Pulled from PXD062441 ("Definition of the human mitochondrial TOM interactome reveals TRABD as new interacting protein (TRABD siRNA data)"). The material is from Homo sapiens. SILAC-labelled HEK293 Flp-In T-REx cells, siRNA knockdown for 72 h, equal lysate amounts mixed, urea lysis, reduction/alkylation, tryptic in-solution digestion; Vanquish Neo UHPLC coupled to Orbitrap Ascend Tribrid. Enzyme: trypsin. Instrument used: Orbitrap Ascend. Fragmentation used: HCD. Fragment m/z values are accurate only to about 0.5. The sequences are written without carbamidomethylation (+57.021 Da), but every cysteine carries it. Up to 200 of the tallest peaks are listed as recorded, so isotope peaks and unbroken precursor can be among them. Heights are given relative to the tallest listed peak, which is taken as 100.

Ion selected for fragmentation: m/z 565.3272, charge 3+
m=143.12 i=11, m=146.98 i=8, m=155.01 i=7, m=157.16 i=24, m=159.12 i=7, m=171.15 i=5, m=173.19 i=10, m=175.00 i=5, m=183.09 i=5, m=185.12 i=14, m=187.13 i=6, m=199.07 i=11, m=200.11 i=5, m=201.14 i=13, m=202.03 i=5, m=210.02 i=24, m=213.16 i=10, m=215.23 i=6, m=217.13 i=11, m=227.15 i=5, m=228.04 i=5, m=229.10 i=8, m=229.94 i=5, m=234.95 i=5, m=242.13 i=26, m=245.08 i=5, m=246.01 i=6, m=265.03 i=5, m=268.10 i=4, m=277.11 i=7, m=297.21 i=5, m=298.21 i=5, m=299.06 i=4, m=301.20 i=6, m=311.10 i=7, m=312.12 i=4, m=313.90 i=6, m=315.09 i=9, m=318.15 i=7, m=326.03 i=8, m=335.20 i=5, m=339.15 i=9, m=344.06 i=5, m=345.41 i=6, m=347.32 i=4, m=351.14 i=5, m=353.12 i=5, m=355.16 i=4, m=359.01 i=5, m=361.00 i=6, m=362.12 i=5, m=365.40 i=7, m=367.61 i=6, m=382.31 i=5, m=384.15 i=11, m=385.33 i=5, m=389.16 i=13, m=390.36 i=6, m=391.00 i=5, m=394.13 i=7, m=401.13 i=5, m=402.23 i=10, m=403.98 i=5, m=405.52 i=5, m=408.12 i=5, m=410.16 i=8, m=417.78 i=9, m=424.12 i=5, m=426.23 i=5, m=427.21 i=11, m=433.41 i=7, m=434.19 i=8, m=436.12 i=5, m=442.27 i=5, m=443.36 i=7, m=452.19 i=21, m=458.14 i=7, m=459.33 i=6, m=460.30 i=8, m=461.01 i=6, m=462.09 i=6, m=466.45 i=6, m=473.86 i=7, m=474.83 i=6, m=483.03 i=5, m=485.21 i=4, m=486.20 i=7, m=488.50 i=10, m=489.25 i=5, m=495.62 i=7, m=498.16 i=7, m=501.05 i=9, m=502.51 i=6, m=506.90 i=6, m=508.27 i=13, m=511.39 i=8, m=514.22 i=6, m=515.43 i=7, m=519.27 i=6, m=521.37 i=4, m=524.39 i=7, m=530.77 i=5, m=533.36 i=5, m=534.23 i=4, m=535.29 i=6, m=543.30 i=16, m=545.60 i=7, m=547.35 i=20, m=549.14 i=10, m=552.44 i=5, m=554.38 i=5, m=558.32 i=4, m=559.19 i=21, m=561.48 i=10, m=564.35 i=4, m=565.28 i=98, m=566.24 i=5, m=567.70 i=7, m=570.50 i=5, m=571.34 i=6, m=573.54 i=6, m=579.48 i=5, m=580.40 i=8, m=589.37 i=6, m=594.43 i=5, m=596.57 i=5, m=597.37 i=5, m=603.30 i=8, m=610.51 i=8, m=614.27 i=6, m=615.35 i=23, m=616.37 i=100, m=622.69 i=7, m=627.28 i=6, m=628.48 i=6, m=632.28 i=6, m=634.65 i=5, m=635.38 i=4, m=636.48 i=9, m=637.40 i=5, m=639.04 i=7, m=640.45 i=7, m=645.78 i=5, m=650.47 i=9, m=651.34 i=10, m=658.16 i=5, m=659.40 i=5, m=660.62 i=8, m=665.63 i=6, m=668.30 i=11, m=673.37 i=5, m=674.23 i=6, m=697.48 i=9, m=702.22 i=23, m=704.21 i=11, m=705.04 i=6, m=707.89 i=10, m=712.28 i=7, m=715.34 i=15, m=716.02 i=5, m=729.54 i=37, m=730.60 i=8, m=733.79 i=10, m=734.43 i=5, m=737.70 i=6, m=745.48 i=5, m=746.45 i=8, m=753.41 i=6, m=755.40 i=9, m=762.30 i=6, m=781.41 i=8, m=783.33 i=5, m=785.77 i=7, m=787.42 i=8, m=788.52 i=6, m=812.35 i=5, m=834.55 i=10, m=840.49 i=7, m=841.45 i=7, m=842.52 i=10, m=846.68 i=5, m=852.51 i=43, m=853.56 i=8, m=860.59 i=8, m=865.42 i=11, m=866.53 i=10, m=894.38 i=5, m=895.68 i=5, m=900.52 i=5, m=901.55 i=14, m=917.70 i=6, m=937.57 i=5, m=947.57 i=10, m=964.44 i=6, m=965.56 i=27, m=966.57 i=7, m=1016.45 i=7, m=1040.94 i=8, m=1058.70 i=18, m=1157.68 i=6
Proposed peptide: ALTDK(+8)VTDLLGGLFSK(+8), secure
PTMs: a heavy SILAC label on K5 and a heavy SILAC label on K16
Elemental formula: C64[13C]12H128N14[15N]4O24
Monoisotopic mass: 1692.9633 Da
Mass error: -2.1 ppm
Explained intensity: 22%
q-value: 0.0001
Protein: Mitochondrial import inner membrane translocase subunit TIM44 (TIMM44, O43615)
Organism: Homo sapiens
Measured neutral mass: 1692.960 Da
Residues the ladder does not order: A1-L2, T3-K5, T7-D8, G11-L13, S15-K16
Interpreted peaks: [(157.16, "a2"), (185.12, "b2"), (242.13, "y2"), (389.16, "y3"), (417.78, "b8-H2O^2+"), (427.21, "b8^2+"), (616.37, "y6"), (636.48, "b6"), (729.54, "y7"), (730.60, "y7 M+1"), (755.40, "y14^2+"), (842.52, "y8"), (852.51, "b8"), (853.56, "b8 M+1"), (947.57, "b9-H2O"), (965.56, "b9"), (966.57, "b9 M+1"), (1058.70, "y10"), (1157.68, "y11")]